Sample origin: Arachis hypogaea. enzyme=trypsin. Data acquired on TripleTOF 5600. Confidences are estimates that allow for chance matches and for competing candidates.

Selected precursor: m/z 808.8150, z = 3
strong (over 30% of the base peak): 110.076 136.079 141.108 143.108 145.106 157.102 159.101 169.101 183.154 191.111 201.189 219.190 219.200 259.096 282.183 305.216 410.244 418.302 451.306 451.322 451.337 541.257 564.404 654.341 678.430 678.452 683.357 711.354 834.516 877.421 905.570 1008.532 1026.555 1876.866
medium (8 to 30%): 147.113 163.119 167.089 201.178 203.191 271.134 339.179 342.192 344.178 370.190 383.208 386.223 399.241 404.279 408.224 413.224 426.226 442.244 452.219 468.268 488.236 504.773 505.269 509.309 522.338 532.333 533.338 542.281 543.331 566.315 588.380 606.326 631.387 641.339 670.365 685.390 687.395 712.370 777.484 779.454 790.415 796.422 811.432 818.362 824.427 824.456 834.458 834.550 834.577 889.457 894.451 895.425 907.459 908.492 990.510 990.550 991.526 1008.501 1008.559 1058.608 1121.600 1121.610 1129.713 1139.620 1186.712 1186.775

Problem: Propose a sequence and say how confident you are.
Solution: IPAGSLDGLTTIVPALAGVNIK[iTRAQ8plex]
Estimated confidence: near certain, 99%

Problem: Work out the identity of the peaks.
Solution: 451.322: y1, 1008.532: b11-18, 711.354: b8, 564.404: y2, 305.216: intact tag, 282.183: b3, 905.570: y6, 678.452: y3, 1026.555: b11, 183.154: a2, 654.341: b7, 1139.620: b12, 824.456: b9, 408.224: b5-18, 1186.775: y9, 1121.610: b12-18, 834.550: y5

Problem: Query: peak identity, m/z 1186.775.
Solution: The identity of the m/z 1186.775 peak is y9: the last 9 residues (PALAGVNIK), charge 1+.

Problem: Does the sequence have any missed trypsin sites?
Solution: It has none.

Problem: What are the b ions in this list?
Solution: b3, b7, b8, b9, b11 and b12.

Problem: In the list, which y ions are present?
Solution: y1, y2, y3, y5, y6 and y9.